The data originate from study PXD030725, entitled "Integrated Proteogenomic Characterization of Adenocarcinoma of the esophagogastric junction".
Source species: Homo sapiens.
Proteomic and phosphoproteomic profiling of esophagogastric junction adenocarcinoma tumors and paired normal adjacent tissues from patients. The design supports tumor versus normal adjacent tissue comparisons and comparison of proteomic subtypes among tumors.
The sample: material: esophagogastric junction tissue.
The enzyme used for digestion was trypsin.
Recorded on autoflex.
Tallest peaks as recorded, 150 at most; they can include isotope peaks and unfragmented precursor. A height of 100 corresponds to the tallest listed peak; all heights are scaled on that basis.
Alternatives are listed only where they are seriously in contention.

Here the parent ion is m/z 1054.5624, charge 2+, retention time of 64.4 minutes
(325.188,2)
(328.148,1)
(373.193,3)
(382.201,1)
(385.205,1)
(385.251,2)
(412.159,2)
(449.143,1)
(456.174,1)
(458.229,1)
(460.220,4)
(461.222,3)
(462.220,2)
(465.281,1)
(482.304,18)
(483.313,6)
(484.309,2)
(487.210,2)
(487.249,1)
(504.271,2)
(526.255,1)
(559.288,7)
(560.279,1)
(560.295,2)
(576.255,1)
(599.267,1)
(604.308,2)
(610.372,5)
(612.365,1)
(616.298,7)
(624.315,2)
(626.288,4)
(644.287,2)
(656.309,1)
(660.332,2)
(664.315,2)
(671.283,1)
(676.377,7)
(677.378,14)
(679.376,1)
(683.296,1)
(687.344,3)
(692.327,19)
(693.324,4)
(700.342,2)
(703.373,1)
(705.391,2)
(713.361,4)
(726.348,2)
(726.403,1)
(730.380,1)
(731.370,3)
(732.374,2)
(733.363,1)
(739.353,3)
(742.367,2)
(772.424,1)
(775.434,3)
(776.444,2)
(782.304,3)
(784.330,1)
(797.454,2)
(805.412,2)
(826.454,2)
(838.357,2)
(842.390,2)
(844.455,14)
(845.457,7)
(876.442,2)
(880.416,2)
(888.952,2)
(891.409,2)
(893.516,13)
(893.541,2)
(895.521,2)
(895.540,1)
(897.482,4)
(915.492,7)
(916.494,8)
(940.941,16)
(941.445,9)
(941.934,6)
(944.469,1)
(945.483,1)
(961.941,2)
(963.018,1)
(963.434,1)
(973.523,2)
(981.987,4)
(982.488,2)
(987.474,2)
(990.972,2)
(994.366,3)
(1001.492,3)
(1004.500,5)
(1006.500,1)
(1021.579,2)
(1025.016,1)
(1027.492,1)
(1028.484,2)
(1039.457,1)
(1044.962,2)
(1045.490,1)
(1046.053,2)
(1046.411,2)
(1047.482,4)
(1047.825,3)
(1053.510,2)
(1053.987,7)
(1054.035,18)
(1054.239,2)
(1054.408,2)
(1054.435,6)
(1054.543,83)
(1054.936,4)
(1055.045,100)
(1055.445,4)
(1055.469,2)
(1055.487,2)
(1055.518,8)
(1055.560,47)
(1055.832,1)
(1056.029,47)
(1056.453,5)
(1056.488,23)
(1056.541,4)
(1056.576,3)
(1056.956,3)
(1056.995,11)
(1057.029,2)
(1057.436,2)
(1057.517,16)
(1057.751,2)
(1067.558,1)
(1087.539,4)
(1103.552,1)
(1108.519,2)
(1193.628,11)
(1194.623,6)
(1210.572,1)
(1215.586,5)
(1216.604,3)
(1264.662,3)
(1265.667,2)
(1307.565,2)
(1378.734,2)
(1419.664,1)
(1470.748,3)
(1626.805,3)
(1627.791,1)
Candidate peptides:
#1 SPFQVTALAGDQPSVQPPLR (99%)
Mods: none
Formula: C94H150N26O29
Mass error: +1.9 ppm
Share of listed intensity explained: 18%
Cleavages seen: 11 of 19
Source protein: Filamin-A (FLNA, P21333)
Position in protein: 1734-1753
Protein's organism: Homo sapiens
Annotated peaks: 385.251 (y3); 482.304 (y4); 610.372 (y5); 893.516 (y8); 1021.579 (y9); 1193.628 (y11); 1264.662 (y12); 460.220 (b4); 559.288 (b5); 660.332 (b6); 731.370 (b7); 844.455 (b8); 915.492 (b9); 1087.539 (b11); 1215.586 (b12); 1626.805 (b16); 465.281 (y4-NH3); 624.315 (y12-NH3^2); 713.361 (b7-H2O); 826.454 (b8-H2O); 897.482 (b9-H2O); 703.373 (a7); 1046.053 (precursor-NH3^2); 325.188 (int. VQP); 560.295 (b5+i); 732.374 (b7+i); 845.457 (b8+i); 1194.623 (y11+i); 1265.667 (y12+i)